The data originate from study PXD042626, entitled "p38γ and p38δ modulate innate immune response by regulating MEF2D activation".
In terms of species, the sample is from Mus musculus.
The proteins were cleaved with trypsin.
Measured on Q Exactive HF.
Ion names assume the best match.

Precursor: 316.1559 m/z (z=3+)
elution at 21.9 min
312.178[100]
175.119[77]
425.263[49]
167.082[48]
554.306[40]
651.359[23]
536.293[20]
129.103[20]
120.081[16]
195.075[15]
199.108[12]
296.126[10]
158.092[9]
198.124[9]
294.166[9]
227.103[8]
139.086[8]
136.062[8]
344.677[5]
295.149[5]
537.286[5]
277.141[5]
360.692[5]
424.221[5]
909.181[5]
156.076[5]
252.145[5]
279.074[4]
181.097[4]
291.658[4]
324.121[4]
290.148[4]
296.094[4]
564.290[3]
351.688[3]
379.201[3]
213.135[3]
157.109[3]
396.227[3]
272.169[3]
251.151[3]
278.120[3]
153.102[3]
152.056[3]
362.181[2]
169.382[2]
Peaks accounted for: {"y1-H2O": 157.109, "y1-NH3": 158.092, "y1": 175.119, "b2-H3PO4": 198.124, "int PE-CO": 199.108, "y3^2": 213.135, "int PE": 227.103, "int IH": 251.151, "b2-NH3": 279.074, "y2-H2O": 294.166, "y2-NH3": 295.149, "y2": 312.178, "y6-H3PO4^2": 360.692, "b4-H3PO4": 424.221, "y3": 425.263, "y4-H2O": 536.293, "y4": 554.306, "y5": 651.359}
Proposed peptide: KS[Phospho]PEIHR
Match confidence: 0.99
Molecular formula: C37H64N13O14P
Monoisotopic mass: 945.4433 Da
Backbone bonds with an ion: 5 of 6
Measured neutral mass: 945.446 Da